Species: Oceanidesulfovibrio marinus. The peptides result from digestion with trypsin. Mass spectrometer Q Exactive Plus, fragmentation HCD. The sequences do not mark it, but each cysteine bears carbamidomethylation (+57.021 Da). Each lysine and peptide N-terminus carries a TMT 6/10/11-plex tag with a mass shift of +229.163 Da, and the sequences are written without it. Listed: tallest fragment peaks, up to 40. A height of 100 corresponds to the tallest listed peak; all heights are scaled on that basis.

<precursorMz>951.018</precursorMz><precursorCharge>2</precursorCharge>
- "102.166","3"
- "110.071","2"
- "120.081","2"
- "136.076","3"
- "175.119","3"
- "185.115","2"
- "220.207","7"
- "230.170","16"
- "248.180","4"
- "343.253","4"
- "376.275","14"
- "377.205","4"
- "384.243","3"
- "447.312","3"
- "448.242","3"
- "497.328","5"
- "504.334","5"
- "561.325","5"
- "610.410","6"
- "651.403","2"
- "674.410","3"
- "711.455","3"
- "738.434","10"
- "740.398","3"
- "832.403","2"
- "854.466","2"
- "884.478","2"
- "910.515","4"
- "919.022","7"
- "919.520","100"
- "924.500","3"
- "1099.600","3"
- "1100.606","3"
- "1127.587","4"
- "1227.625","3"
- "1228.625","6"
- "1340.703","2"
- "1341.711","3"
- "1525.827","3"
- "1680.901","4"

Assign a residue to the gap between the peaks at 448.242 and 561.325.
The residue matching the gap of 113.083 is leucine or isoleucine (L/I), residue mass 113.084.

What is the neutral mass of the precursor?
Subtract 1.00728 from the m/z and multiply the result by 2: 1900.021 Da.

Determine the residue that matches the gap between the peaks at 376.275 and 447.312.
The interval measures 71.037 and matches alanine (A), residue mass 71.037.

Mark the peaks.
376.275: y1 +K
447.312: y2 +A
504.334: y3 +G
651.403: y4 +F
738.434: y5 +S
924.500: y7 +AD
1227.625: y10 +TAM
1340.703: y11 +L
377.205: b1 +M(ox)
448.242: b2 +A
561.325: b3 +L
674.410: b4 +L
384.243: b2-CH4SO
497.328: b3-CH4SO
610.410: b4-CH4SO
711.455: b5-CH4SO
1099.600: b9-CH4SO
919.022: parent-CH4SO++
120.081: F immonium
230.170: cleaved tag
1100.606: b9-CH4SO isotope
1341.711: y11 isotope

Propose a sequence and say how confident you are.
M(ox)ALLTAMADSFGAK
Reliability: confident, 99%

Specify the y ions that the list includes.
y1, y2, y3, y4, y5, y7, y10 and y11.

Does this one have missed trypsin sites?
None were missed.

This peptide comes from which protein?
Sugar ABC transporter substrate-binding protein (E8L03_11650, A0ABX6NKW4), residues 181 to 194 (other genes whose proteins hold it: 1).

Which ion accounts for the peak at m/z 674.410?
The ion b4 accounts for m/z 674.410: the first 4 residues (MALL), charge 1+.